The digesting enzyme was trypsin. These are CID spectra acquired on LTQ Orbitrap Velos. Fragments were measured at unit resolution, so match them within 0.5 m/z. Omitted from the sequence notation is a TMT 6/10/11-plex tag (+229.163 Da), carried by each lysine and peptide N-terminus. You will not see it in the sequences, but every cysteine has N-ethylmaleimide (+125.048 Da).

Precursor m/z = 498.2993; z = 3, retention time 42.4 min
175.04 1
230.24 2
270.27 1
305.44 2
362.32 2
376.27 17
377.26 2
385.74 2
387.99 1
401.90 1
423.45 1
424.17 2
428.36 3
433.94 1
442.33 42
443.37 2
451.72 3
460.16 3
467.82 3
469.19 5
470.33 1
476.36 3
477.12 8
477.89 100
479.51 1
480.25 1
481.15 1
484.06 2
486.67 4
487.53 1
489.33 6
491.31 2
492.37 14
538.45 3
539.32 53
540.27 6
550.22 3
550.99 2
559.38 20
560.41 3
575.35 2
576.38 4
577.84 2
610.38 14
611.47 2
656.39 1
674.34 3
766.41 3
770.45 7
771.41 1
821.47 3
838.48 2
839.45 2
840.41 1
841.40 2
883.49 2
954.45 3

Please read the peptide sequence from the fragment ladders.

The precursor appears at m/z 498.2993 with charge 3+; its neutral mass is 1491.876 Da.

y ladder, starting at 19.018 for water plus a proton, read from the C-terminus:
y1 376.27: +357.25 = K(+229.16)
y2 539.32: +163.05 = Y
y3 610.38: +71.06 = A
The whole peptide (MH+) lies 882.50 above the last y ion, matching an unread stretch

b fragments, read from the N-terminus, starting with one proton (1.007):
b 559.38: +558.37 = possibly C(+125.05) + T, after taking off the terminal +229.16
b 656.39: +97.01 = P
b 770.45: +114.06 = N
b 954.45: +184.00 = possibly A + L/I, or P + S
Last b -> MH+ - H2O (whole peptide): 520.42 = possibly K(+229.16) + Y

Given the precursor mass, the b ion at 770.45 and the y ion at 610.38 break bonds that are 113.06 apart: L/I

These steps get as far as {558.37}PNLAYK, leaving the gaps open. Any L could be I.

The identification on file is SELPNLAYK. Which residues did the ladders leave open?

[TMT6plex]-SEL accounts for the 558.37 gap (calc. 558.322).
Calculated mass 1491.870 Da; observed 1491.876 Da.

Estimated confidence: 0.99
Ions assigned: 376.27 = y1, 377.26 = y1 isotope, 385.74 = b5^2, 442.33 = b6^2, 467.82 = y6^2, 477.89 = b7^2, 492.37 = precursor-H2O^3, 539.32 = y2, 540.27 = y2 isotope, 559.38 = b3, 560.41 = b3 isotope, 610.38 = y3, 611.47 = y3 isotope, 656.39 = b4, 770.45 = b5, 771.41 = b5 isotope, 954.45 = b7